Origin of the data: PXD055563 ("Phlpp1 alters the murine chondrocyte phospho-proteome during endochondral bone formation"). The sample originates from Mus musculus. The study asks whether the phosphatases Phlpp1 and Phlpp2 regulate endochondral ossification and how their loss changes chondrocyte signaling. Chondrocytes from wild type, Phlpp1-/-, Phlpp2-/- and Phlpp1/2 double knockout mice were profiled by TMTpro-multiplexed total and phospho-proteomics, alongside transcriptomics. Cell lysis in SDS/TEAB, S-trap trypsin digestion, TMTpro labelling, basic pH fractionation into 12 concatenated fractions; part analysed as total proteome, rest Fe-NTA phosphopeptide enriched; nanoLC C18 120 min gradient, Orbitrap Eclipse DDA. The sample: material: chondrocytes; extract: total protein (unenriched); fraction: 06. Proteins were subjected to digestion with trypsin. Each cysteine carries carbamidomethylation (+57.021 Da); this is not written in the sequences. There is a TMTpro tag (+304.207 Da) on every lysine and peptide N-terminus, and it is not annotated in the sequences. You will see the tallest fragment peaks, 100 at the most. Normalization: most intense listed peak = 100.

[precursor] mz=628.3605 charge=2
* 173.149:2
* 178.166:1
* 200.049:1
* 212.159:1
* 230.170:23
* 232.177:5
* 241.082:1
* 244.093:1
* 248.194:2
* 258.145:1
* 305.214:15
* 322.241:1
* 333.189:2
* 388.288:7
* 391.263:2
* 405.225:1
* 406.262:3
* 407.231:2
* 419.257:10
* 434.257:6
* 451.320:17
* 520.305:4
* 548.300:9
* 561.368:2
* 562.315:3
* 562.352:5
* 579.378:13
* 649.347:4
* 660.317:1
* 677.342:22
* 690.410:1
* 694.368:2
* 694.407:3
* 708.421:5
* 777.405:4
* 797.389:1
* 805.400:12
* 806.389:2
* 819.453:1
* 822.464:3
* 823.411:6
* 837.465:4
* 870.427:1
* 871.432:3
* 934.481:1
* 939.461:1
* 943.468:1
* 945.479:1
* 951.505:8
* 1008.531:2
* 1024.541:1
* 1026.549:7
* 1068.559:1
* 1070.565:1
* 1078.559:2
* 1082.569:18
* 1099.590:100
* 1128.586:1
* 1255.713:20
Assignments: {"y1 +K": 451.320, "y3 +AG": 579.378, "y4 +E": 708.421, "b3 +GDA": 548.300, "b4 +E": 677.342, "b6 +AG": 805.400, "y3-H2O": 561.368, "y3-NH3": 562.352, "y4-H2O": 690.410, "a3": 520.305, "a4": 649.347, "a6": 777.405, "p": 1255.713, "whole tag": 305.214}
Possible identities:
#1 GDAEAGK, weak, 50%
#2 another sequence or form, weak, 50%